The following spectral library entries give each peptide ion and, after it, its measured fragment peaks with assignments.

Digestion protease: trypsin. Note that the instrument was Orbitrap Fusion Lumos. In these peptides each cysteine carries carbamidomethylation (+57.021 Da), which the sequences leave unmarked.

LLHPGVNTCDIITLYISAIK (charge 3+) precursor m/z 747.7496
110.071	18	H immonium
120.080	5	?
129.102	5	y1-H2O+
130.086	4	y1-NH3+
133.043	8	C(cam) immonium
136.076	10	Y immonium
143.117	3	?
147.112	12	y1+
157.133	4	int. AI-CO
175.118	2	?
183.112	2	?
185.128	4	int. AI
187.144	11	int. IT-CO
197.127	4	int. IT-H2O
199.180	7	a2+
201.122	8	y4-NH3++
215.138	10	int. IT
227.174	4	b2+
229.118	3	int. DI
235.118	4	int. HP
242.150	3	?
249.158	5	int. LY-CO
254.149	5	int. PGV
256.165	3	?
260.197	7	y2+
272.159	3	int. ISA
276.065	8	int. CD
277.155	6	int. LY
300.154	3	?
310.212	6	?
327.239	2	?
331.233	5	y3+
364.187	2	int. YIS
364.233	23	b3+
368.193	3	int. PGVN
377.111	5	int. TCD
378.201	9	int. TLY
385.244	3	int. ISAI
389.149	3	int. CDI
391.209	3	int. HPGV
416.738	6	b8++
417.208	10	?
418.266	26	y4+
425.244	5	?
435.223	6	int. YISA
468.280	2	?
484.277	3	?
491.153	3	int. NTCD
491.285	4	int. ITLY
508.762	4	?
518.255	3	?
530.295	2	?
531.352	17	y5+
538.320	3	?
546.252	3	?
548.308	3	?
589.380	2	a6+
602.299	2	b11-NH3++
610.804	2	b11++
617.372	13	b6+
631.342	7	?
646.866	7	?
647.358	3	?
649.357	5	?
694.412	51	y6+
709.367	2	?
726.285	3	?
727.268	3	?
731.415	16	b7+
744.297	23	?
744.429	3	?
762.436	5	?
807.496	25	y7+
814.451	6	b8-H2O+
829.393	3	?
832.469	10	b8+
833.460	5	?
857.384	4	?
876.501	3	?
881.352	9	?
890.534	2	y8-H2O+
908.542	73	y8+
910.558	7	?
920.439	2	?
970.455	2	?
972.552	3	?
992.494	5	b9+
994.435	10	?
1021.626	42	y9+
1033.561	2	?
1089.512	6	b10-H2O+
1090.499	2	b10-NH3+
1107.522	100	b10+
1109.515	10	?
1135.720	3	?
1175.584	8	?
1192.612	10	a11+
1220.605	34	b11+
1249.725	3	y11+
1433.807	2	?
ID confidence: secure, 99%

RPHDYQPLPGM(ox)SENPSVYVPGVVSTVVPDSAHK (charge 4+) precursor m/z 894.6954
110.071	4	H immonium
129.102	2	y1-H2O+
136.076	19	Y immonium
155.081	19	int. PG
167.081	3	int. PS-H2O
171.149	3	?
173.128	3	int. TV-CO
183.148	5	?
185.091	2	int. PS
201.122	3	int. TV
226.154	9	?
235.144	3	?
254.158	33	b2+
266.157	6	?
270.145	7	int. VST-H2O
284.170	12	y2+
288.154	3	int. VST
302.114	6	int. PGM(ox)
325.223	10	?
327.661	3	y6++
353.218	15	int. VPGV
355.206	3	y3+
369.213	2	?
389.147	3	int. PGM(ox)S
391.218	2	b3+
419.228	4	?
440.251	3	int. PGVVS
442.240	14	y4+
447.221	5	int. PSVY
480.219	10	?
490.263	3	?
505.273	4	?
506.243	11	b4+
508.213	11	int. PDSAH
518.192	5	int. PGM(ox)SE
526.226	7	?
546.296	3	?
557.271	3	y5+
568.238	5	?
607.282	3	?
615.208	3	?
622.355	3	?
625.290	2	?
632.232	18	int. PGM(ox)SEN
636.311	7	y6-H2O+
654.319	95	y6+
669.308	10	b5+
739.434	4	?
753.389	37	y7+
769.371	15	a6+
779.362	3	b6-H2O+
797.367	84	b6+
816.324	2	?
842.363	3	?
852.456	17	y8+
878.405	3	?
889.406	3	?
897.370	7	?
911.907	6	b16++
915.395	6	?
920.443	3	?
929.454	3	?
929.936	2	?
944.438	2	?
953.500	18	y9+
979.509	34	a8+
981.499	3	?
987.474	9	?
993.450	4	?
1007.503	100	b8+
1010.985	3	?
1014.451	2	?
1022.532	4	y10-H2O+
1040.534	42	y10+
1060.469	3	?
1061.504	2	?
1078.467	10	?
1080.451	2	?
1139.600	15	y11+
1161.549	3	?
1177.512	10	?
1219.592	3	?
1295.674	3	y13+
1308.601	3	b11+
1374.760	4	?
1392.745	53	y14+
1524.690	4	b13+
1638.728	25	b14+
1735.787	3	b15+
1804.798	26	b16-H2O+
1823.832	10	?
1893.881	7	a17+
1903.865	21	b17-H2O+
1921.888	28	b17+
2056.948	4	a18+
2067.930	9	b18-NH3+
2084.941	46	b18+
2167.005	9	b19-NH3+
2184.009	40	b19+
2338.089	6	b21+
ID confidence: secure, 98%

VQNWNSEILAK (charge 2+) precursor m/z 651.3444
104.053	11	?
110.071	12	?
117.102	17	?
120.081	13	?
129.102	48	y1-H2O+
130.086	20	y1-NH3+
136.076	34	?
143.118	15	?
147.113	52	y1+
159.091	8	W immonium
159.113	12	?
171.113	31	?
173.056	6	?
183.113	5	?
187.108	5	?
200.139	6	a2+
201.123	5	y2-NH3+
207.112	6	?
209.129	4	?
211.107	16	b2-NH3+
218.149	12	y2+
226.118	7	?
228.134	30	b2+
230.077	11	?
244.130	5	?
244.164	6	?
249.159	7	?
260.196	23	?
261.155	11	?
267.109	11	?
273.134	9	?
283.145	7	?
285.119	18	?
286.142	15	?
301.127	13	?
310.176	43	?
324.152	7	?
331.233	12	y3+
334.176	17	?
342.174	7	b3+
343.162	9	?
349.150	13	?
361.116	8	?
375.223	17	?
380.193	6	?
381.214	60	?
391.235	15	?
392.181	37	?
398.203	22	?
405.213	6	?
444.316	10	y4+
448.217	12	?
477.274	5	?
480.281	42	?
489.177	5	?
490.223	5	?
492.189	4	?
502.226	5	?
505.268	5	?
519.258	8	?
529.175	6	?
546.195	8	?
563.227	5	?
571.220	5	?
603.306	8	?
613.251	7	?
631.251	5	?
643.345	47	?
660.390	11	y6+
664.244	4	?
691.255	5	?
692.233	8	?
709.263	10	?
714.381	37	?
727.303	4	?
763.303	4	?
774.435	22	y7+
791.309	4	?
808.325	9	?
811.392	8	?
816.417	7	?
822.347	8	?
828.424	76	?
839.396	6	?
879.369	4	?
959.461	13	?
960.501	20	y8+
1002.507	4	?
1016.485	38	?
1030.603	4	?
1057.536	6	y9-NH3+
1071.540	8	?
1074.554	45	y9+
1116.544	5	?
1131.510	34	?
1168.561	5	?
1170.520	9	?
1184.603	18	y10-H2O+
1188.532	100	?
1236.504	6	?
ID confidence: secure, 99%

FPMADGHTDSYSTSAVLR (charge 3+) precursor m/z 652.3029
101.071	1	?
110.071	3	H immonium
120.081	6	F immonium
136.076	3	Y immonium
153.102	1	?
157.097	26	?
166.061	2	?
175.119	8	y1+
183.149	12	?
185.092	28	?
201.105	2	?
201.123	3	?
209.104	1	?
211.144	4	?
216.098	3	?
217.133	2	a2+
223.156	1	?
234.123	2	?
245.130	1	b2+
251.150	4	?
272.135	2	?
280.165	9	?
283.144	3	?
288.202	2	y2+
289.162	3	?
298.176	12	?
311.172	1	?
322.186	2	?
329.182	2	?
339.165	2	?
367.197	5	?
385.208	6	?
389.148	1	?
402.240	4	?
413.162	1	?
426.241	2	?
452.252	1	?
495.254	3	?
513.270	3	?
545.249	2	?
545.341	2	y5+
562.276	26	?
646.386	3	y6+
660.271	1	?
677.302	23	?
733.420	5	y7+
772.365	1	?
773.362	2	?
781.372	2	y15-H2O++
790.386	32	?
855.890	3	y16++
896.483	2	y8+
900.434	3	?
901.419	7	?
918.445	23	?
970.437	3	?
981.518	4	?
983.514	3	y9+
987.467	3	?
988.452	9	?
1005.476	100	?
1052.554	9	?
1098.542	3	y10+
1101.541	2	?
1118.561	26	?
1189.611	2	?
1197.593	2	?
1199.584	3	y11+
1215.614	7	?
1267.638	2	?
1284.655	2	?
1692.756	2	y16-H2O+
ID confidence: secure, 99%

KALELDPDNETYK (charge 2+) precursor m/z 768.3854
101.107	5	a1+
102.055	2	E immonium
129.102	46	y1-H2O+
130.086	7	y1-NH3+
136.075	11	Y immonium
146.060	2	?
147.113	13	y1+
155.118	3	?
157.133	3	int. AL-CO
172.144	1	a2+
174.055	2	?
182.129	4	b2-H2O+
183.113	5	b2-NH3+
185.128	4	int. AL
195.113	2	?
197.165	7	?
199.107	1	?
200.139	8	b2+
212.139	1	?
213.086	3	int. DP
213.123	2	?
215.138	4	int. LE-CO
231.060	4	?
237.122	2	?
243.134	7	int. LE
244.093	2	int. NE
260.196	5	?
278.113	8	?
285.229	3	a3+
295.213	7	b3-H2O+
296.193	4	b3-NH3+
310.175	16	y2+
313.223	9	b3+
314.169	6	int. ALE
317.108	2	?
318.091	6	?
327.128	7	int. PDN
335.118	1	?
379.234	1	?
411.223	12	y3+
414.270	3	a4+
424.252	7	b4-H2O+
428.179	1	?
428.250	2	?
433.696	2	y7++
434.251	1	?
442.158	3	int. DPDN
442.265	8	b4+
456.171	9	int. PDNE
471.244	3	int. LELD
491.162	3	?
508.165	3	?
509.167	8	?
522.260	2	y4-H2O+
527.359	5	?
538.307	9	?
539.209	5	?
540.188	2	?
540.275	4	?
555.349	9	b5+
557.213	5	?
571.194	4	?
622.256	2	?
642.380	2	a6+
652.365	3	b6-H2O+
653.351	3	b6-NH3+
654.313	16	y5+
670.375	29	b6+
672.248	3	?
684.278	1	?
692.288	1	?
702.277	2	?
703.267	2	?
720.284	2	int. PDNETY
725.423	2	?
750.349	3	?
751.347	3	?
759.876	3	?
760.369	3	?
813.327	1	?
831.360	1	?
848.375	5	y7-H2O+
849.368	8	y7-NH3+
866.387	100	y7+
882.454	7	b8+
964.399	3	?
981.413	25	y8+
996.499	3	b9+
997.477	1	?
1094.497	21	y9+
1125.547	3	b10+
1205.523	4	y10-H2O+
1208.572	3	b11-H2O+
1223.540	17	y10+
1226.594	2	b11+
1227.610	2	?
1336.622	14	y11+
1338.640	2	?
1390.640	1	y12-NH3+
1407.658	11	y12+
ID confidence: secure, 99%